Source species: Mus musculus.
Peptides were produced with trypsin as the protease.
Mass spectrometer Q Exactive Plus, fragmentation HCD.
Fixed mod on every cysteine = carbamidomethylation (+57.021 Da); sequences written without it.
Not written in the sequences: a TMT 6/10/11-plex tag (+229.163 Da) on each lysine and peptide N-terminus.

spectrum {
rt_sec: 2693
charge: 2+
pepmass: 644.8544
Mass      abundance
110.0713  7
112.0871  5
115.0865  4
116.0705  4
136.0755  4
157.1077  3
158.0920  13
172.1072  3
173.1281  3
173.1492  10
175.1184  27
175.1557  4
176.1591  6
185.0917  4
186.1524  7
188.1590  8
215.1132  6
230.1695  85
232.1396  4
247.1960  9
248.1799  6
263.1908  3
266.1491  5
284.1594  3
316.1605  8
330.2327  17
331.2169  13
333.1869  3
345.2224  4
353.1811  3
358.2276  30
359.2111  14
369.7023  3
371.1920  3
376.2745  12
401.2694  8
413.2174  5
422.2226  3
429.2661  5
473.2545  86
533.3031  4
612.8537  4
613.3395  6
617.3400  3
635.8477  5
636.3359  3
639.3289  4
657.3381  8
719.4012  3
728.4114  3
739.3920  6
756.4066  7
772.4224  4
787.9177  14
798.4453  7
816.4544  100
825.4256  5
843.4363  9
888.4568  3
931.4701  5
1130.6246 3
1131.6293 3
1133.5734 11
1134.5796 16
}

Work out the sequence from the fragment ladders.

The precursor has m/z 644.8544 and charge 2+, which gives a neutral mass of 1287.694 Da.

y ions read from the C-terminal end; the starting point is water plus a proton (19.018):
y1 175.1184: +156.1006 = R
y2 232.1396: +57.0212 = G
y3 333.1869: +101.0473 = T
y5 533.3031: +200.1162 = tentatively L/I + S, or T + V, order unknown
y 719.4012: +186.0981 = tentatively W, or S + V, order unknown
y 816.4544: +97.0532 = P
Between the last y ion and the whole peptide (MH+): 472.25 = tentatively D + Q, or E + N, or G + W, after taking off the terminal +229.16, order unknown

b series (read from the N-terminus; start 1.007, a proton):
b1 358.2276: +357.2203 = Q with the terminal +229.16
b2 473.2545: +115.0269 = D
b4 657.3381: +184.0836 = tentatively P + S, order unknown
b5 756.4066: +99.0685 = V
b6 843.4363: +87.0297 = S

b 657.3381 plus y 719.4012 differs from the neutral mass plus two protons by 87.03 = S
b 843.4363 plus y 333.1869 differs from the neutral mass plus two protons by 113.09 = L/I

The peptide in the match is QDPSVSLTGR, at 1287.699 Da by calculation. These steps cannot tell L from I.

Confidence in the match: almost certain
Interpreted peaks:
- 816.4544: y8
- 473.2545: b2
- 230.1695: tag ion
- 358.2276: b1
- 175.1184: y1
- 330.2327: a1
- 158.0920: y1-NH3
- 843.4363: b6
- 316.1605: y3-NH3
- 657.3381: b4
- 756.4066: b5
- 798.4453: y8-H2O
- 215.1132: y2-NH3
- 635.8477: parent-H2O 2+
- 825.4256: b6-H2O
- 112.0871: immonium R-NH3
- 266.1491: PSV-H2O internal
- 185.0917: PS internal
- 639.3289: b4-H2O
- 232.1396: y2
- 533.3031: y5
- 719.4012: y7
- 636.3359: parent-NH3 2+
- 284.1594: PSV internal
- 728.4114: a5
- 371.1920: PSVS internal
- 157.1077: y1-H2O
- 333.1869: y3